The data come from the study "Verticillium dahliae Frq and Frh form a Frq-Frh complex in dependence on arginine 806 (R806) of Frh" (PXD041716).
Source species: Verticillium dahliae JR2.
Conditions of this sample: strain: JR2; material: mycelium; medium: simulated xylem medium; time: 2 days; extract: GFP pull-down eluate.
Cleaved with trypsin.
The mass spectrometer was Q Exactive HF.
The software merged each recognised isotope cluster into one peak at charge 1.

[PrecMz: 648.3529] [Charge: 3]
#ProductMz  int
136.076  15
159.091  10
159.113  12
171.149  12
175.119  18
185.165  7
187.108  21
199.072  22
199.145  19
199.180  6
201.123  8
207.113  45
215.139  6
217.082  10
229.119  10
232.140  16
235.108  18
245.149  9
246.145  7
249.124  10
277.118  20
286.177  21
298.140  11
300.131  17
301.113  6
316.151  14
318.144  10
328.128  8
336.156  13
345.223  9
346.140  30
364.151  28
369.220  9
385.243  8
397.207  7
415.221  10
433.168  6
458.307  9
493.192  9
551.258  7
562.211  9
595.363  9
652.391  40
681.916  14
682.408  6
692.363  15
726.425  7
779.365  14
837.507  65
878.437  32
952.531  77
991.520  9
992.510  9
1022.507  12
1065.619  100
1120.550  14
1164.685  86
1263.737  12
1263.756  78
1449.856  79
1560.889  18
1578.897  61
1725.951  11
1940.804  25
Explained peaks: 1065.619 is y10; 1164.685 is y11; 1449.856 is y14; 1263.756 is y12; 952.531 is y9; 837.507 is y8; 1578.897 is y15; 207.113 is int. SF-CO; 652.391 is y6; 878.437 is b8; 346.140 is int. SFE-H2O; 364.151 is int. SFE; 199.072 is int. ES-H2O; 286.177 is int. SVV; 187.108 is int. SV; 277.118 is int. FE; 199.145 is int. VV; 175.119 is y1; 235.108 is int. SF; 1560.889 is y15-H2O; 232.140 is y2; 681.916 is y13++; 316.151 is int. ESV; 779.365 is b7; 171.149 is int. VV-CO; 159.113 is int. SV-CO; 298.140 is int. ESV-H2O; 1725.951 is y16; 217.082 is int. ES; 229.119 is int. ID; 249.124 is int. FE-CO; 415.221 is int. ESVV; 991.520 is b9; 595.363 is y5; 345.223 is y3; 458.307 is y4; 385.243 is int. SVVV; 201.123 is int. ID-CO
Peptide call: [Carbamyl]-SSFESVVVIDGKGHLLGR, 0.65
Neutral mass: 1942.037 Da